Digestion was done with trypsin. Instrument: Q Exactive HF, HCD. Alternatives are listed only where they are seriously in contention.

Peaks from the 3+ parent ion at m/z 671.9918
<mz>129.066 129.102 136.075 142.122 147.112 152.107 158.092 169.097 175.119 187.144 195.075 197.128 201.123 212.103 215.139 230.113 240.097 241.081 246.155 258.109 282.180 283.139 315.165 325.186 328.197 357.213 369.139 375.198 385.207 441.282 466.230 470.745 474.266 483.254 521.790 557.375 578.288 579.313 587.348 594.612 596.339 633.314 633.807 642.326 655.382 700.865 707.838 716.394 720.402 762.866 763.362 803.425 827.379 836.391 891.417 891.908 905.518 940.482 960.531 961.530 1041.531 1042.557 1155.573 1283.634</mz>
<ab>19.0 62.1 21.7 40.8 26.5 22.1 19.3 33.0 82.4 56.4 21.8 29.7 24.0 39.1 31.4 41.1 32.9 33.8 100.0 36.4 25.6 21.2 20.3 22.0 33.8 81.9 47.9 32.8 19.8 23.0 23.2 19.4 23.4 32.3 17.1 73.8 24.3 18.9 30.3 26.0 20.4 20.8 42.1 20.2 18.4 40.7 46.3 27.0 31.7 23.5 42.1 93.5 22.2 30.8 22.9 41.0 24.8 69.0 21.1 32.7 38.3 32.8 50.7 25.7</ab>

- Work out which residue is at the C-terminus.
  R = arginine.

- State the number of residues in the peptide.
  17 residues long.

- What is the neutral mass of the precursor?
  (m/z − 1.00728) × 3 = 2012.954 Da.

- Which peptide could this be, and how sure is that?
    LTQEQMQNTHSELVEAR, 99%

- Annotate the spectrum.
  - y1-NH3, 158.092
- y1, 175.119
- a2, 187.144
- b2-H2O, 197.128
- internal-TQ-H2O, 212.103
- b2, 215.139
- internal-TQ, 230.113
- internal-QE-H2O, 240.097
- y2, 246.155
- internal-QE, 258.109
- b3-H2O, 325.186
- y3, 375.198
- y8++, 470.745
- y4, 474.266
- y10++, 578.288
- y5, 587.348
- y11-H2O++, 633.314
- y11-NH3++, 633.807
- y11++, 642.326
- y12++, 707.838
- y6, 716.394
- y13-H2O++, 762.866
- y13-NH3++, 763.362
- y7, 803.425
- y14-H2O++, 827.379
- y14++, 836.391
- y15-H2O++, 891.417
- y15-NH3++, 891.908
- y8, 940.482
- y9, 1041.531
- y10, 1155.573
- y11, 1283.634

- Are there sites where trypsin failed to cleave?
  None present.